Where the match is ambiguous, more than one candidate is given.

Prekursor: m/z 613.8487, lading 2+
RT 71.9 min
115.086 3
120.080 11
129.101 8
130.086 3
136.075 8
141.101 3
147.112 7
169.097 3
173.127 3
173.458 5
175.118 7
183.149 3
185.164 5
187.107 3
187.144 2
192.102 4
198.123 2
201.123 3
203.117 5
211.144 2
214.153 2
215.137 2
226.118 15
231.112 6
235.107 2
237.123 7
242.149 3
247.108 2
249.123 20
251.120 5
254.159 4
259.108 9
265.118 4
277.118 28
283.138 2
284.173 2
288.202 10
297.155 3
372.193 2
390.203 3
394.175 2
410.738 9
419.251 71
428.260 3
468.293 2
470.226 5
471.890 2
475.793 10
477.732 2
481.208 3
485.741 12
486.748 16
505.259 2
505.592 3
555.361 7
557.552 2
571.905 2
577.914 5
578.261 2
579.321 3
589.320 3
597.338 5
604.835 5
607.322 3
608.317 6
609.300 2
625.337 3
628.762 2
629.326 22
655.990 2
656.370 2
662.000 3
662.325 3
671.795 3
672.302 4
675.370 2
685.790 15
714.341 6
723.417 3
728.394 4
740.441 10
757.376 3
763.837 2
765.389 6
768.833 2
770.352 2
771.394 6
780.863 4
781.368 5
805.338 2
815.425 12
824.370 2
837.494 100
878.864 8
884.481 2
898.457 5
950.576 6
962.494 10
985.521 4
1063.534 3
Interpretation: EFLPQGPVAIR - 0.99
Modified residues: none; Molecular formula: C57H91N15O15; Precursor mass error: +0.8 ppm; Bond coverage: 6 of 10; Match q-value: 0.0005; Protein match: AU RNA binding methylglutaconyl-CoA hydratase (AUH, A0A8D0YVQ4); Residues: 276-286; Precursor neutral mass: 1225.683 Da; Residues the ladder does not order: E1-F2, Q5-G6, P7-A9
Fragment matches: 175.118 y1; 288.202 y2; 555.361 y5; 740.441 y7; 837.494 y8; 419.251 y8++; 950.576 y9; 475.793 y9++; 277.118 b2; 390.203 b3; 723.417 y7-NH3; 410.738 y8-NH3++; 259.108 b2-H2O; 372.193 b3-H2O; 249.123 a2; 183.149 internal LP-CO; 198.123 internal PQ-CO; 211.144 internal LP; 226.118 internal PQ; 283.138 internal PQG; 120.080 immonium F

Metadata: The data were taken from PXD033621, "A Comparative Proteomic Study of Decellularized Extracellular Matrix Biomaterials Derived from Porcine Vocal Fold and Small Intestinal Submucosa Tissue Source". The sample was taken from Sus scrofa. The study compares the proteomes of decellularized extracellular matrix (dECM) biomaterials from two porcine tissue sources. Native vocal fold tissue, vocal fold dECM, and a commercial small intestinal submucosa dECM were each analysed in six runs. Conditions of this sample: material: vocal fold; treatment: native (not decellularized). enzyme=trypsin. Acquired on Orbitrap Fusion.